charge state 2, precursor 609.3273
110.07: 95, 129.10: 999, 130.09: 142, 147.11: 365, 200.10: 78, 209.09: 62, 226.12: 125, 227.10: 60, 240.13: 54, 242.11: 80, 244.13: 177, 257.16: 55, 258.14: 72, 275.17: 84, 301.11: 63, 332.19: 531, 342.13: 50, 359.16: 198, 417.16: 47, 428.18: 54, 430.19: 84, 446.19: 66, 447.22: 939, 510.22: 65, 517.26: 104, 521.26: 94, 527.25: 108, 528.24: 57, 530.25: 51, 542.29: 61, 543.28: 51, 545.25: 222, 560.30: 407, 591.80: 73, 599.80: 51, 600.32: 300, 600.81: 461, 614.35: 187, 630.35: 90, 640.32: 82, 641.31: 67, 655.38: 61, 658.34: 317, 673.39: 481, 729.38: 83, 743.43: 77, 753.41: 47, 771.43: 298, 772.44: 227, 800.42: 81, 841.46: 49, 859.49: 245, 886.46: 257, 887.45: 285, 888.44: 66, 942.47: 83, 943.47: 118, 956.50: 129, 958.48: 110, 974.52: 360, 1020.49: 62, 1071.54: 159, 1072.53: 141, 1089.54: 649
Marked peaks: 129.10 [y1-18], 130.09 [y1-17], 147.11 [y1], 226.12 [b2-18], 227.10 [b2-17], 244.13 [b2], 257.16 [y2-18], 258.14 [y2-17], 275.17 [y2], 301.11 [internal-N[Deamidated]GQ], 332.19 [y3], 342.13 [b3-17], 359.16 [b3], 417.16 [internal-DDSV], 428.18 [b4-18], 430.19 [y4-17], 446.19 [b4], 447.22 [y4], 517.26 [a5], 527.25 [b5-18], 543.28 [y5-17], 545.25 [b5], 560.30 [y5], 600.32 [prec-18^2], 600.81 [prec-17^2], 630.35 [a6], 640.32 [b6-18], 641.31 [b6-17], 658.34 [b6], 673.39 [y6], 743.43 [a7], 753.41 [b7-18], 771.43 [b7], 859.49 [y8], 886.46 [b8], 943.47 [b9], 956.50 [y9-18], 974.52 [y9], 1071.54 [b10], 1089.54 [y10]
Rank 1: KDDSVIIN[Deamidated]GQK (probable)
Molecular formula: C51H88N14O20; Precursor mass error: +8.3 ppm; Neutral mass: 1216.640 Da; Stretches of unproven order: none

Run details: The sample was sourced from Scophthalmus maximus. Recorded for this sample: material: liver lipid droplets; time: 48 hours post-injection; treatment: PBS injection (control). Cleaved with trypsin. Spectra were recorded on Q Exactive HF using HCD fragmentation.